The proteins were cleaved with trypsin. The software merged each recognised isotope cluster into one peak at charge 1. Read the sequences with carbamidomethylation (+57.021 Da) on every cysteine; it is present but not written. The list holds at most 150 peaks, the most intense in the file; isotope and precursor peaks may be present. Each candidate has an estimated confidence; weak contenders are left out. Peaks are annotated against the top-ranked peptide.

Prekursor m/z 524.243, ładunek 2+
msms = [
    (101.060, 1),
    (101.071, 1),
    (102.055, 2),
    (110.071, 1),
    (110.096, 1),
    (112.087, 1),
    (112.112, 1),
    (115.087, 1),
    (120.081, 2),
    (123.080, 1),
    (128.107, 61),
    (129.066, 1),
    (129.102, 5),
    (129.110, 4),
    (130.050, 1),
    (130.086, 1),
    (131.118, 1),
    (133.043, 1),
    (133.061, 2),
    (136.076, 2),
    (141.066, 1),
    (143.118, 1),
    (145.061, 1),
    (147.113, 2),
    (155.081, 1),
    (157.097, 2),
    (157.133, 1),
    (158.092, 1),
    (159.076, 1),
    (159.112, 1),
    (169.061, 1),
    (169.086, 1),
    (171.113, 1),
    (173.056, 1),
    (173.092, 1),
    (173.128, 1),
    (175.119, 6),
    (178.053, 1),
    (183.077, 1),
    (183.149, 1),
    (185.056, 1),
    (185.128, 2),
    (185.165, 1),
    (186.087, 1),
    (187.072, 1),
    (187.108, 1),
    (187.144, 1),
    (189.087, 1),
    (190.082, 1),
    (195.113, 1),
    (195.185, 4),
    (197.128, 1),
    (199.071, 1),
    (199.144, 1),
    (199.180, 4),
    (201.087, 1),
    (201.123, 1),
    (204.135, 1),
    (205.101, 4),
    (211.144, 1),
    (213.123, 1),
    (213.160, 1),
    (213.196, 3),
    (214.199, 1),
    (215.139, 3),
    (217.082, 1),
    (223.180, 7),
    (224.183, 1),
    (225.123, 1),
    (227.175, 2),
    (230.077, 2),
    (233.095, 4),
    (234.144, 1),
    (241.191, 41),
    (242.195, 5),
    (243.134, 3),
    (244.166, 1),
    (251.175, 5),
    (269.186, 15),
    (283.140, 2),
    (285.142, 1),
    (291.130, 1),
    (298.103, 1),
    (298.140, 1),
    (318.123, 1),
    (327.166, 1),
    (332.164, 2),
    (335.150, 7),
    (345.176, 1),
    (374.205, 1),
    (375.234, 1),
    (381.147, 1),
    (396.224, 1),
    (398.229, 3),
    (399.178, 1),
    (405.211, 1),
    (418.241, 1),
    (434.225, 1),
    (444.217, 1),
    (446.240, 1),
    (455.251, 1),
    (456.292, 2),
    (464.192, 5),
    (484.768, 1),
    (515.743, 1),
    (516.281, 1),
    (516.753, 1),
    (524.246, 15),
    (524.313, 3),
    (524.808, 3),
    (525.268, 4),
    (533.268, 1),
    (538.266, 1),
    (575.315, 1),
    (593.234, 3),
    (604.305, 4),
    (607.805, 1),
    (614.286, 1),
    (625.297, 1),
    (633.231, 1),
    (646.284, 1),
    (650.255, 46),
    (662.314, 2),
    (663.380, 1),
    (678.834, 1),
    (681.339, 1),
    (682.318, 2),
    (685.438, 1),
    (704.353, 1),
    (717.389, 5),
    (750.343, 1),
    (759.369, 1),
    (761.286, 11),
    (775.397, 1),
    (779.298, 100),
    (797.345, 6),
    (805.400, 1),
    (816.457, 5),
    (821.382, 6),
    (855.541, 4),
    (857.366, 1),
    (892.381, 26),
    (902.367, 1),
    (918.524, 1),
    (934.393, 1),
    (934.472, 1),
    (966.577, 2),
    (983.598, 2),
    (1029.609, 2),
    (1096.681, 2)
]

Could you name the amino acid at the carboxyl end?
Arginine, symbol R.

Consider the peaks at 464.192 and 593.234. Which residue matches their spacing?
Peak-to-peak difference 129.042; matches glutamate (E), residue mass 129.043.

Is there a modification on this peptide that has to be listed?
Yes. On the peptide: acetylation on the N-terminus.

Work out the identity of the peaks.
175.12: y(1) +R, 335.15: y(2) +C, 464.19: y(3) +E, 593.23: y(4) +E, 650.26: y(5) +G, 779.30: y(6) +E, 892.38: y(7) +L, 269.19: b(2) +[Acetyl]-LL, 398.23: b(3) +E, 455.25: b(4) +G, 158.09: y(1)-NH3, 318.12: y(2)-NH3, 633.23: y(5)-NH3, 761.29: y(6)-H2O, 381.15: y(6)-H2O++, 251.18: b(2)-H2O, 128.11: a(1), 241.19: a(2), 524.25: parent++, 159.08: int EG-CO, 169.06: int EG-H2O, 187.07: int EG, 215.14: int LE-CO, 225.12: int LE-H2O, 243.13: int LE, 102.06: imm. E, 112.09: imm. R-NH3, 133.04: imm. C(cam), 129.11: a(1) 13C, 242.20: a(2) 13C

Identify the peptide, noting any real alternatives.
  [Acetyl]-LLEGEECR, probability 85%
  none of these, probability 15%

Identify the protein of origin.
Keratin, type II cytoskeletal 5 (KRT5, P13647, Homo sapiens), residues 473 to 480 (other genes whose proteins hold it: 3).

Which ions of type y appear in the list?
y1, y2, y3, y4, y5, y6 and y7.

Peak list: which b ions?
b2, b3 and b4.

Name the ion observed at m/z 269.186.
The peak at m/z 269.186 is the ion b(2), which here means the first 2 residues (LL), charge 1+.